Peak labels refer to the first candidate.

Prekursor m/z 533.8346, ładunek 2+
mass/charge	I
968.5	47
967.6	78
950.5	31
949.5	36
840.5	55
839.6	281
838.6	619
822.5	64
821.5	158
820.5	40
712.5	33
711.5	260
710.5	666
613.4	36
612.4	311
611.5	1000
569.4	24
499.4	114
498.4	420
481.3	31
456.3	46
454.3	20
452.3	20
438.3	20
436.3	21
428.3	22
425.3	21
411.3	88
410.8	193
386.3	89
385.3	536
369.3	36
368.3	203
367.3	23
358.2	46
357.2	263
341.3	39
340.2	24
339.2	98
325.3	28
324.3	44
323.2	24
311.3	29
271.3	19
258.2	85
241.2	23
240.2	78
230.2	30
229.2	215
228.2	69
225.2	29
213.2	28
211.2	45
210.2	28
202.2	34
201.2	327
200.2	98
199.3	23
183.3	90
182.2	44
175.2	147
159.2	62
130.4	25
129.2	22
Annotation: y5 (611.5); y6 (710.5); y7 (838.6); y3 (385.3); y4 (498.4); a2 (201.2); y5 iso1 (612.4); y7 iso1 (839.6); b3 (357.2); y6 iso1 (711.5); b2 (229.2); y3-NH3 (368.3); y7-NH3 (821.5); y1 (175.2); y4 iso1 (499.4); b3-H2O (339.2); y3 iso1 (386.3); y8 (967.6); y7-NH3 iso1 (822.5); y8 iso1 (968.5); b3 iso1 (358.2); b4 (456.3); b2-H2O (211.2); y3-NH3 iso1 (369.3); y8-H2O (949.5); y4-NH3 (481.3); b5 (569.4); y3-H2O (367.3); a4 (428.3); b4-H2O (438.3); y2-NH3 (271.3)
Rank 1: VEQVLLPLR (prob. 0.99)
PTMs: none; Explained intensity: 80%; Source protein: Caffeoyl-CoA O-methyltransferase (Tery_2976, Q110E0); Protein positions: 259-267; Taxon: Trichodesmium erythraeum

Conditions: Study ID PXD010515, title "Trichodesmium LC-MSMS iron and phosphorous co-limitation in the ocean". The sample was obtained from Trichodesmium erythraeum IMS101. Recorded for this sample: strain: IMS101. Digestion was done with trypsin. MS used: Orbitrap Fusion. Fragment m/z values are accurate only to about 0.5.